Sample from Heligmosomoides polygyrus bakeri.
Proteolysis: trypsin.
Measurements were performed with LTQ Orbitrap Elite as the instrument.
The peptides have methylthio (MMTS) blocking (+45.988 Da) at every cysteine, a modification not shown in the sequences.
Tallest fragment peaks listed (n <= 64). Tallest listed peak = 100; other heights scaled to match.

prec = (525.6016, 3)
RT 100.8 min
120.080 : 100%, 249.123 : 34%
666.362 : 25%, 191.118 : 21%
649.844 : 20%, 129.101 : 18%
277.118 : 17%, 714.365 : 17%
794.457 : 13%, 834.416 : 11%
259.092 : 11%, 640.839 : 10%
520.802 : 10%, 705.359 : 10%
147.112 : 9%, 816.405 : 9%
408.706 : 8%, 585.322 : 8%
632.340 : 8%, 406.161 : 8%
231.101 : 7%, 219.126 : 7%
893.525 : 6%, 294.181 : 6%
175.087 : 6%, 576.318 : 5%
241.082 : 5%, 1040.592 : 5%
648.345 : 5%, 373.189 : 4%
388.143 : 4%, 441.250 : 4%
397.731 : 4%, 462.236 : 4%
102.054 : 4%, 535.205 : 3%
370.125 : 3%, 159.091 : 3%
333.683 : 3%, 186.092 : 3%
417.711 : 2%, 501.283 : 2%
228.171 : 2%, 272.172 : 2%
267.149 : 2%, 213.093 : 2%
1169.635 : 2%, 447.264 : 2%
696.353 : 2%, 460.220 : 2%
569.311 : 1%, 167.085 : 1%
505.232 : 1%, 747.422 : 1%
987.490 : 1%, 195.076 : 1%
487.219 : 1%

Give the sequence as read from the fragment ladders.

From precursor m/z 525.6016 and charge 3+, the neutral mass comes to 1573.783 Da.

The y series goes from the C-terminus, and its starting value is water plus a proton (19.018):
y1 147.112: +128.094 = K
y2 294.181: +147.069 = F
y3 441.250: +147.069 = F
y4 569.311: +128.061 = Q
y5 666.362: +97.051 = P
y6 794.457: +128.095 = K
y7 893.525: +99.068 = V
y8 1040.592: +147.067 = F
y9 1169.635: +129.043 = E
Last y ion to MH+: 405.16 = a gap (residues unknown)

From a start of one proton (1.007), the b ions read from the N-terminal end:
b2 277.118: +276.111 = a gap that could be E + F
b3 406.161: +129.043 = E
b4 535.205: +129.044 = E

These singly charged ions give only part of the sequence: {276.111}EEFVKPQFFK.

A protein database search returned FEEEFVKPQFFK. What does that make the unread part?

The gap of 276.111 is FE, calculated 276.111.
Peptide mass: 1573.782 Da (calculated).

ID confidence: 99%
Annotation:
  102.05 immonium E
  120.08 immonium F
  129.10 y1-H2O
  147.11 y1
  228.17 int. VK
  241.08 int. EE-H2O
  249.12 a2
  259.09 int. EE
  277.12 b2
  294.18 y2
  333.68 y5++
  373.19 int. PQF
  397.73 y6++
  406.16 b3
  441.25 y3
  447.26 y7++
  501.28 int. KPQF
  505.23 int. EEFV
  520.80 y8++
  535.21 b4
  569.31 y4
  576.32 y9-H2O++
  585.32 y9++
  640.84 y10-H2O++
  649.84 y10++
  666.36 y5
  705.36 y11-H2O++
  714.37 y11++
  794.46 y6
  893.53 y7
  1040.59 y8
  1169.64 y9